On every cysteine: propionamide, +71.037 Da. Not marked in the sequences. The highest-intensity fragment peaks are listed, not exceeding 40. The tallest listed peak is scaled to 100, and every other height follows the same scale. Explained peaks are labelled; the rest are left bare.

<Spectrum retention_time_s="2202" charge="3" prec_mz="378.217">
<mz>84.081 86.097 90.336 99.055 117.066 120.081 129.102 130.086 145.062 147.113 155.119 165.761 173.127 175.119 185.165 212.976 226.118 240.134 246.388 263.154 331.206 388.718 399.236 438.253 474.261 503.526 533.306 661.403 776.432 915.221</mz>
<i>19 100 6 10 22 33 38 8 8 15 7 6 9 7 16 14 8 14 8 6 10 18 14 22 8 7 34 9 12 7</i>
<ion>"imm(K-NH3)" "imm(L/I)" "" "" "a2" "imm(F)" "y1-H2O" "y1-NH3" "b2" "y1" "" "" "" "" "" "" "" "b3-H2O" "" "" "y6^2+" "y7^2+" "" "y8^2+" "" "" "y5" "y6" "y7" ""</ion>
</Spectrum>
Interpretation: GSLVDKPFAAK - 99%
Chemical formula: C52H85N13O15
Theoretical neutral mass: 1131.6288 Da
Bonds covered: 6 of 10
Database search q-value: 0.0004
Protein: Four and a half LIM domains protein 2 (FHL2, Q2KI95)
Protein positions: 73-83
Species: Bos taurus
Precursor neutral mass: 1131.629 Da

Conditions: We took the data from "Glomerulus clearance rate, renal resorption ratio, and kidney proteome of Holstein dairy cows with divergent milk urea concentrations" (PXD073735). Organism: Bos taurus. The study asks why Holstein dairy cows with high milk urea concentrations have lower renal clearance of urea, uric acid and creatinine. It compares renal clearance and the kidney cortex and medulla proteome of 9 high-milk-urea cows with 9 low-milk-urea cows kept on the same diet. The sample: strain: German Holstein; material: kidney cortex and medulla; medium: total mixed ration, 15% crude protein. Proteolytic enzyme: trypsin. The experiment used Q Exactive HF as its mass spectrometer.